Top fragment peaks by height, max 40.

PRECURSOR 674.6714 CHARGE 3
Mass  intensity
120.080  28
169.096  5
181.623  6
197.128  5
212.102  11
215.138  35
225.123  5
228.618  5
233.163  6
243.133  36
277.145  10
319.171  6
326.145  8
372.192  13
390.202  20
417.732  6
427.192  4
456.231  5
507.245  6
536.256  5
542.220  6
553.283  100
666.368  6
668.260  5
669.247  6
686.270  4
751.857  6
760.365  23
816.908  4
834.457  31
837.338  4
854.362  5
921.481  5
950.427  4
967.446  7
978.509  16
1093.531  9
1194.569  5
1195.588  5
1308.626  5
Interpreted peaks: {"y3": 319.171, "y4": 456.231, "y4^2": 228.618, "y5": 553.283, "y5^2": 277.145, "y6": 666.368, "y8": 834.457, "y8^2": 417.732, "y9": 921.481, "y10": 978.509, "y11": 1093.531, "y13": 1308.626, "y15^2": 760.365, "y16^2": 816.908, "b2": 243.133, "b3": 390.202, "y5-NH3": 536.256, "y15-NH3^2": 751.857, "b2-H2O": 225.123, "b3-H2O": 372.192, "a2": 215.138, "internal PA": 169.096, "internal PN": 212.102, "internal PNN": 326.145, "internal PNNT": 427.192, "internal PNNTD": 542.220, "imm. F": 120.080}
Peptide call: EIFLPNNTDGSPAIPHGSR (confidence 99%)
PTMs: none
Formula: C88H136N26O29
Share of listed intensity explained: 86%
Bonds covered: 12 of 18
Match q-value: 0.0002
Neutral mass: 2020.992 Da
Peptide ends: one end was not made by the enzyme
Order not shown by the fragments: E1-I2, P5-N6, N7-T8, P12-A13, G17-R19

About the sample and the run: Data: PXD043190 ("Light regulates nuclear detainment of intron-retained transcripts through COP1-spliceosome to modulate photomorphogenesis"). The sample was prepared from Arabidopsis thaliana. Experimental condition: genotype: DCS2 overexpression (YFP tag); treatment: immunoprecipitation bait DCS2 (YFP tag). The peptides result from digestion with trypsin. Data were collected with HCD fragmentation on Orbitrap Fusion.